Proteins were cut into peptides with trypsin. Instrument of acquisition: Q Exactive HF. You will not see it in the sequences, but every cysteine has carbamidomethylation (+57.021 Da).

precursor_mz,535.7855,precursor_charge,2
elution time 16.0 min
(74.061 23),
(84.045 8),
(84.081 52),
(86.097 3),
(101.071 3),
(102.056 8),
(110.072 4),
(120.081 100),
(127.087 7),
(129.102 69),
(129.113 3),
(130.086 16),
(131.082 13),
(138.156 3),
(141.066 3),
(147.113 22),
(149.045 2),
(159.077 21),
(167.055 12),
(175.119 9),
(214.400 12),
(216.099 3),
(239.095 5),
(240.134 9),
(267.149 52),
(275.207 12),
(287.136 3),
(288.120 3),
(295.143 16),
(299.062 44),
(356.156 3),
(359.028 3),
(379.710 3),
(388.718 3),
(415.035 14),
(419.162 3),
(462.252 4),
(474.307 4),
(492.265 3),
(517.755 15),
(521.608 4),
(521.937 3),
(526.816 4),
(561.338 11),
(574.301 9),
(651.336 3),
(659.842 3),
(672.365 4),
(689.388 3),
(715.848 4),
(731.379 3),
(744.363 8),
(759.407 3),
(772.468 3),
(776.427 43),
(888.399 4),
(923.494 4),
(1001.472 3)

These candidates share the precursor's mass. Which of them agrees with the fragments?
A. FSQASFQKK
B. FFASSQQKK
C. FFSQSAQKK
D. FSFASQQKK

Choose C, FFSQSAQKK.

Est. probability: 99%
Identified fragments: Imm-F at 120.081, y1-H2O at 129.102, Imm-K-NH3 at 84.081, a2 at 267.149, y7 at 776.427, y1 at 147.113, internal SA at 159.077, b2 at 295.143, y1-NH3 at 130.086, internal SA-CO at 131.082, y2 at 275.207, y5 at 561.338, Imm-Q-NH3 at 84.045, y8 at 923.494, y8++ at 462.252, y4 at 474.307, y6-NH3 at 672.365, Imm-Q at 101.071, y7++ at 388.718, internal SA-H2O at 141.066, internal QSA at 287.136, y6 at 689.388, internal SQ at 216.099, y7-H2O++ at 379.710, y7-NH3 at 759.407